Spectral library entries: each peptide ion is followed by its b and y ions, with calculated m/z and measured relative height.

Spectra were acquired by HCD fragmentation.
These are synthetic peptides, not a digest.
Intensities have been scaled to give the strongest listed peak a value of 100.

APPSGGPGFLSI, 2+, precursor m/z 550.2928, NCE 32
132.102; 53 = y1
169.097; 24 = b2
219.134; 99 = y2
332.218; 5 = y3
467.225; 11 = b6
621.299; 36 = b8
633.361; 5 = y6
768.367; 100 = b9
881.452; 57 = b10
968.484; 19 = b11

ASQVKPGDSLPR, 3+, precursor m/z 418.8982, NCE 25
136.589; 2 = y2++
159.076; 33 = b2
175.119; 2 = y1
193.132; 1 = y3++
236.648; 1 = y4++
272.172; 28 = y2
287.135; 4 = b3
294.161; 1 = y5++
371.198; 27 = y7++
385.256; 5 = y3
386.203; 2 = b4
392.203; 1 = b8++
435.246; 41 = y8++
472.288; 21 = y4
484.780; 52 = y9++
540.788; 53 = b11++
548.809; 50 = y10++
587.315; 3 = y5
592.325; 64 = y11++
644.336; 6 = y6
668.373; 1 = b7
741.389; 100 = y7
783.400; 1 = b8
869.484; 8 = y8
870.432; 1 = b9
968.552; 1 = y9

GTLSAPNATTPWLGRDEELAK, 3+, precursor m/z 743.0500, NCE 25
147.113; 2 = y1
159.076; 3 = b2
218.150; 2 = y2
272.160; 2 = b3
331.234; 1 = y3
359.193; 5 = b4
430.230; 7 = b5
460.277; 1 = y4
527.282; 1 = b6
589.319; 1 = y5
657.346; 3 = y11++
704.346; 1 = y6
707.870; 2 = y12++
712.362; 1 = b8
758.394; 4 = y13++
793.912; 4 = y14++
813.410; 1 = b9
850.934; 4 = y15++
899.460; 100 = y16++
917.469; 1 = y8
934.979; 15 = y17++
978.495; 23 = y18++
1035.037; 3 = y19++
1313.685; 2 = y11
1414.733; 1 = y12

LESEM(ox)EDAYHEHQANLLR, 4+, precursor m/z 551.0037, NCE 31
175.119; 40 = y1
243.134; 100 = b2
288.203; 10 = y2
330.166; 6 = b3
401.287; 9 = y3
426.246; 22 = y7++
490.767; 10 = y8++
515.330; 29 = y4
559.297; 60 = y9++
581.602; 36 = y14+++
586.367; 45 = y5
640.828; 55 = y10++
653.627; 22 = y16+++
676.347; 84 = y11++
714.426; 43 = y6
733.860; 100 = y12++
798.382; 82 = y13++
851.485; 38 = y7
871.899; 73 = y14++
936.421; 5 = y15++
980.527; 21 = y8
1117.586; 15 = y9

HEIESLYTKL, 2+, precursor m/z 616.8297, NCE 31
132.102; 11 = y1
260.197; 81 = y2
267.109; 100 = b2
361.245; 33 = y3
380.193; 35 = b3
509.235; 15 = b4
524.308; 21 = y4
596.267; 47 = b5
709.352; 71 = b6
872.415; 84 = b7
966.551; 48 = y8
973.463; 38 = b8
1095.593; 24 = y9